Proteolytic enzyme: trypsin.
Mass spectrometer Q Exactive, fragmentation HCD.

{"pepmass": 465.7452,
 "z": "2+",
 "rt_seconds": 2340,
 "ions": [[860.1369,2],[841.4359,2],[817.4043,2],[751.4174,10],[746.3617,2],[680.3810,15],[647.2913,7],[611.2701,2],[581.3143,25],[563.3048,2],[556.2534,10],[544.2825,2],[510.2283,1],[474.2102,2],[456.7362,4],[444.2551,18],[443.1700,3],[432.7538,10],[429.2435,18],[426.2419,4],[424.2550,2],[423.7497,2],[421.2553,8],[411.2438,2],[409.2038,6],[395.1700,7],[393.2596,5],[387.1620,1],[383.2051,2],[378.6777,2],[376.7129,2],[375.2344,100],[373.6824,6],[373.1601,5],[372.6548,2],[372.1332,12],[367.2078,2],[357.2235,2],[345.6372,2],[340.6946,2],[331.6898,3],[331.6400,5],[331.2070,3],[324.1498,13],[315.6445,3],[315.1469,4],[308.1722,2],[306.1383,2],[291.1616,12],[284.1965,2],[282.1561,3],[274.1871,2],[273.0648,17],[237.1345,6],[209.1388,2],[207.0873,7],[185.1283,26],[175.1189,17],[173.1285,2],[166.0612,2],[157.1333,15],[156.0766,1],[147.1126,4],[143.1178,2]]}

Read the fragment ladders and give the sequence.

Precursor m/z 465.7452 at 2+ works out to 929.476 Da neutral mass.

The y series goes from the C-terminus, and its starting value is water plus a proton (19.018):
y1 175.1189: +156.1011 = R
y2 274.1871: +99.0682 = V
y3 375.2344: +101.0473 = T
y4 510.2283: +134.9939 = C(+31.99)
y5 647.2913: +137.0630 = H
y6 746.3617: +99.0704 = V
y7 817.4043: +71.0426 = A
End of the y ladder to MH+: 113.08 = L/I

The b ions, taken from the N-terminus, build up from a proton (1.007):
b2 185.1283: +184.1210 = a mass that would fit A + L/I
b3 284.1965: +99.0682 = V
b4 421.2553: +137.0588 = H
b5 556.2534: +134.9981 = C(+31.99)
(MH+ - H2O) less the final b ion: 356.22 = a gap, left open

The matched sequence, IAVHC[Dioxidation]TVR, has a theoretical mass of 929.475 Da. The steps do not tell L from I, so the letters chosen there are not shown by the ladders.

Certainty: very likely, 90%
Peak annotations: 175.1189 y1, 274.1871 y2, 375.2344 y3, 510.2283 y4, 647.2913 y5, 324.1498 y5++, 746.3617 y6, 373.6824 y6++, 817.4043 y7, 409.2038 y7++, 185.1283 b2, 284.1965 b3, 421.2553 b4, 556.2534 b5, 357.2235 y3-H2O, 315.1469 y5-H2O++, 157.1333 a2, 393.2596 a4, 456.7362 precursor-H2O++, 209.1388 internal VH-CO, 237.1345 internal VH, 273.0648 internal HC[Dioxidation], 308.1722 internal AVH, 372.1332 internal VHC[Dioxidation], 443.1700 internal AVHC[Dioxidation]